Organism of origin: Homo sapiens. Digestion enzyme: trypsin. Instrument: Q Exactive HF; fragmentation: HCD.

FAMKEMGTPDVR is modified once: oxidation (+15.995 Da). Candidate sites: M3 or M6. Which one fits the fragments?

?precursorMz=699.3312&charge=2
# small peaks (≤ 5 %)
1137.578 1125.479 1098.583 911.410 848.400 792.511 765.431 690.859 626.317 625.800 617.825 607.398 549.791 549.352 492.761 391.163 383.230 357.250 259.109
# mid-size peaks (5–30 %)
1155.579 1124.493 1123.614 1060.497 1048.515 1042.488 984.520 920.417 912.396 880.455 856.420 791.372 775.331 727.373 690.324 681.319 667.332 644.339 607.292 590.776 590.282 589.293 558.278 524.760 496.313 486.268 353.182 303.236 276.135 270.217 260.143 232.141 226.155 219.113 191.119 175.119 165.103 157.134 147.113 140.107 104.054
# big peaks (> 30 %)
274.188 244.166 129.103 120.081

The modification is assigned to M6: FAMKEM(ox)GTPDVR. M6, not M3, is consistent with y9++ at 524.760, y7 at 791.372 and y8 at 920.417.

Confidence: 99%
Fragment matches: imm M 104.054; imm F 120.081; y1 175.119; a2 191.119; b2 219.113; internal-MK 260.143; y2 274.188; y4 486.268; y9-CH4SO++ 492.761; y9++ 524.760; y10-CH4SO++ 558.278; y10++ 590.282; b5 607.292; y11++ 625.800; y6 644.339; parent-CH4SO++ 667.332; parent-H2O++ 690.324; y7-CH4SO 727.373; y7 791.372; b8-CH4SO 848.400; y8-CH4SO 856.420; b8 912.396; y8 920.417; y9-CH4SO 984.520; y9 1048.515